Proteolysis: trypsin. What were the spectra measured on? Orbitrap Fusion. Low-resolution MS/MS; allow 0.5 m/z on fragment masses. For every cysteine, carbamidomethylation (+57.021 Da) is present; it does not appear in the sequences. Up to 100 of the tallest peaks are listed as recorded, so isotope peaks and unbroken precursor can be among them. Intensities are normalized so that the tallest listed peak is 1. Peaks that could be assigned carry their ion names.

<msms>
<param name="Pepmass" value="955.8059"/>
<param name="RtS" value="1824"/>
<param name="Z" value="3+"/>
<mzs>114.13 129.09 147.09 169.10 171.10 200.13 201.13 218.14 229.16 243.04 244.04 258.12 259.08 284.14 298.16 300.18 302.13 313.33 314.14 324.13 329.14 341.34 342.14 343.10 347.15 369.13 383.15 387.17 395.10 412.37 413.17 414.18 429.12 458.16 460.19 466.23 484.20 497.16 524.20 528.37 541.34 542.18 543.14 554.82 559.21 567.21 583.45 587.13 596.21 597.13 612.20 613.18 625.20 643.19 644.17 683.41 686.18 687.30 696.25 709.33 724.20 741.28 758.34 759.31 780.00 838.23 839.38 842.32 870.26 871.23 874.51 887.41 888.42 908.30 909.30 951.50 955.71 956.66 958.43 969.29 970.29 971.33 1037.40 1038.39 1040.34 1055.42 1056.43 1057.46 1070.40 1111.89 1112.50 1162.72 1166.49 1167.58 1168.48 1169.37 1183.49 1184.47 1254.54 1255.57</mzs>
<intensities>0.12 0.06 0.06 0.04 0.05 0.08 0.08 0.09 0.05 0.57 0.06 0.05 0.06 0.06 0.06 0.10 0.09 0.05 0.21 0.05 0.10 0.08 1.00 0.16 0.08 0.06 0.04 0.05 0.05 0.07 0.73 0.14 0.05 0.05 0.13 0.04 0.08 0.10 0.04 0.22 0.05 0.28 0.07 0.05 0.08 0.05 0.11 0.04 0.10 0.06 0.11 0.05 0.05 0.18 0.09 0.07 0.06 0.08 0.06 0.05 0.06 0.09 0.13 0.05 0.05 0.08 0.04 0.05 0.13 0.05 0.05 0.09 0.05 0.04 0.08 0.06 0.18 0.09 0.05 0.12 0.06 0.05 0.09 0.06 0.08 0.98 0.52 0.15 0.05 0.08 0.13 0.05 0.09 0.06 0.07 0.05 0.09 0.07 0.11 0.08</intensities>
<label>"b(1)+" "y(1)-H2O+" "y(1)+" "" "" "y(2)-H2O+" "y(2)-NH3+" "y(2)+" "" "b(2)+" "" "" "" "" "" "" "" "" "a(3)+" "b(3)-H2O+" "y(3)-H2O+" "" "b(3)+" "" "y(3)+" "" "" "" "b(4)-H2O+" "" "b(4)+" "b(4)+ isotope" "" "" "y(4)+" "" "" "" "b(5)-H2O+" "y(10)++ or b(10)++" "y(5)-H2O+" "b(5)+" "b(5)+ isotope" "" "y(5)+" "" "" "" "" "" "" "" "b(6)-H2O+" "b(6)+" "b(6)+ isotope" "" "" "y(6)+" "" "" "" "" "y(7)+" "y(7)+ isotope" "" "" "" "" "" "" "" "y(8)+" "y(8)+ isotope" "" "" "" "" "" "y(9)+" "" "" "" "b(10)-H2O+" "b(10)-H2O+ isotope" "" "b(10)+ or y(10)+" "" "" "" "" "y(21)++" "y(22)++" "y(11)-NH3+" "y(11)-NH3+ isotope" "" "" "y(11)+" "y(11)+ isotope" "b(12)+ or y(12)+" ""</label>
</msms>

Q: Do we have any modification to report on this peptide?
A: Yes, the peptide has acetylation on the N-terminus.

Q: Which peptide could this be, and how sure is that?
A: (ac)-AEVAETPSVEAQEEVAQPAEAQVLEAK
How sure: 99%
Close rivals: -

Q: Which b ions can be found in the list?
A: b1, b2, b3, b4, b5 and b6.

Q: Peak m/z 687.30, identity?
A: mz=687.30; ion=y(6)+; description=the last 6 residues (QVLEAK), charge 1+

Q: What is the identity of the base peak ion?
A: m/z 342.14, ion b(3)+, the first 3 residues (AEV), charge 1+.

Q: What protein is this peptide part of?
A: La protein homolog (La, P40796, Drosophila melanogaster), residues 2 to 28.